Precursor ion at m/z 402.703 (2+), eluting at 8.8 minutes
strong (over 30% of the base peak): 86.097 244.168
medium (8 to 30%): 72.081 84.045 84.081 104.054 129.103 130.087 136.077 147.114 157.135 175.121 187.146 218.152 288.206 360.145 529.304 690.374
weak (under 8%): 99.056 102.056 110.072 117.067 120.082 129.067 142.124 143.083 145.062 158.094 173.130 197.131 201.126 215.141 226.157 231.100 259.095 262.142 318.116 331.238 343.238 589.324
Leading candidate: GSMADVPK
ID confidence: 99%
Mods: none; Bonds covered: 5 of 7; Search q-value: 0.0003
Explained peaks: 72.081 (immonium V), 84.081 (immonium K-NH3), 104.054 (immonium M), 117.067 (a(2)), 129.103 (y(1)-H2O), 130.087 (y(1)-NH3), 145.062 (b(2)), 147.114 (y(1)), 226.157 (y(2)-H2O), 244.168 (y(2)), 318.116 (int. MAD), 343.238 (y(3)), 529.304 (y(5))

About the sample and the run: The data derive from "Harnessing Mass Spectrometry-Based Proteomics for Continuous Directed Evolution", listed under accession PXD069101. The analysed material came from Saccharomyces cerevisiae. The digestion used trypsin. Fragment ions were generated by HCD.